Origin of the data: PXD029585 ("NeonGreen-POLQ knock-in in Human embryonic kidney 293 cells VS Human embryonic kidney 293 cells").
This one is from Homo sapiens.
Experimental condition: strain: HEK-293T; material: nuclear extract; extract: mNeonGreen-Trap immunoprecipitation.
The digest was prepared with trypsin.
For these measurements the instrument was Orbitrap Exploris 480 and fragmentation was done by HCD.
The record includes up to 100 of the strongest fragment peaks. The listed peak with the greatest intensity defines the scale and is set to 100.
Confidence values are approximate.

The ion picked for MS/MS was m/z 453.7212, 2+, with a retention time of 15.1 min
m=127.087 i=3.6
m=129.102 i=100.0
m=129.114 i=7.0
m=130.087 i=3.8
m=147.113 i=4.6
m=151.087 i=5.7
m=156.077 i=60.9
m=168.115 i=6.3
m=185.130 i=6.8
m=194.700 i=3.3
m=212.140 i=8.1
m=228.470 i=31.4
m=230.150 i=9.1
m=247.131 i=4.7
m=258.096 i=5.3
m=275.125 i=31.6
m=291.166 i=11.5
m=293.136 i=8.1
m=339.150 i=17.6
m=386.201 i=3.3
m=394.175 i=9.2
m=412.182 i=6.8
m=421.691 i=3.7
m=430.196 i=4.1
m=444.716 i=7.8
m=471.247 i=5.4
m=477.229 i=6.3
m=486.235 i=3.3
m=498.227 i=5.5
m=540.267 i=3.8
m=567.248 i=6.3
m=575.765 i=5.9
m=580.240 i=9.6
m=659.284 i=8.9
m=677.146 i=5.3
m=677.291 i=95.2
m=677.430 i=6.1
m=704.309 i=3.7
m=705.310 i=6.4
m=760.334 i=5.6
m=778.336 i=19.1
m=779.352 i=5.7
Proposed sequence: KTPCGEGSK
Reliability: 0.99
Other candidates: nothing close
Modifications: none
Precursor mass error: +0.2 ppm
Intensity explained: 54%
Backbone bonds with an ion: 6 of 8
Protein's organism: Homo sapiens
Labelled peaks: 129.10 y1-18, 130.09 y1-17, 147.11 y1, 212.14 b2-18, 230.15 b2, 291.17 y3, 339.15 y7^2, 444.72 parent-18^2, 477.23 y5, 580.24 y6, 659.28 y7-18, 677.29 y7, 760.33 b8, 778.34 y8